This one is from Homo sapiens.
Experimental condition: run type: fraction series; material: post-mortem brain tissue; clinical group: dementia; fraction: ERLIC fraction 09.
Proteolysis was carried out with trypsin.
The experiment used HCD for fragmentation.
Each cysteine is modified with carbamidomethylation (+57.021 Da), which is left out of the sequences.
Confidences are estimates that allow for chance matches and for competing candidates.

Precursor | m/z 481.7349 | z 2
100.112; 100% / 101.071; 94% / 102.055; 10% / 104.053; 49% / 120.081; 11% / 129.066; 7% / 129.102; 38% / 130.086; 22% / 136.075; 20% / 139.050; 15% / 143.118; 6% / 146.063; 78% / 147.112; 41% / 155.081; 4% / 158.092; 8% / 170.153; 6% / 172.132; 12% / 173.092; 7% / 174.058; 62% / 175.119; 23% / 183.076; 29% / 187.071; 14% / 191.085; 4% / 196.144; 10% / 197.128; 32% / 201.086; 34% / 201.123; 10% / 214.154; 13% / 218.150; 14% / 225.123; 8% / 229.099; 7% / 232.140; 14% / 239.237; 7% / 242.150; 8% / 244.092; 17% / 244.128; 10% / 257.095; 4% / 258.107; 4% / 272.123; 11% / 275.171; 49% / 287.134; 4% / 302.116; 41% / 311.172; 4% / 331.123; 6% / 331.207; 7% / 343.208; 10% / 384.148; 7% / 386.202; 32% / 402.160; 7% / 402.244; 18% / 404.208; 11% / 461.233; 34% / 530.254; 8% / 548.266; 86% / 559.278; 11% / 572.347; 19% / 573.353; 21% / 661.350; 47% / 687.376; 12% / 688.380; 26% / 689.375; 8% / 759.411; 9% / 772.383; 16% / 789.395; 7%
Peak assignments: 101.071 (imm. Q), 102.055 (imm. E), 104.053 (imm. M), 129.066 (internal GA), 129.102 (y1-H2O), 130.086 (y1-NH3), 146.063 (a1), 147.112 (y1), 174.058 (b1), 187.071 (internal GE), 201.123 (y2-NH3), 214.154 (internal QL-CO), 218.150 (y2), 242.150 (internal QL), 244.092 (internal GEG), 258.107 (internal EGA), 275.171 (y3), 302.116 (b2), 331.123 (internal SGEG), 386.202 (y4-H2O), 461.233 (y5), 530.254 (y6-H2O), 548.266 (y6), 661.350 (y7), 772.383 (y8-NH3)
Hits:
  (+42.01)-MQLSGEGAK | very strong, 99%
Elemental formula: C39H67N11O15S
Matched intensity: 59%
Bond coverage: 7 of 8
Organism: Homo sapiens
Order not shown by the fragments: G5-E6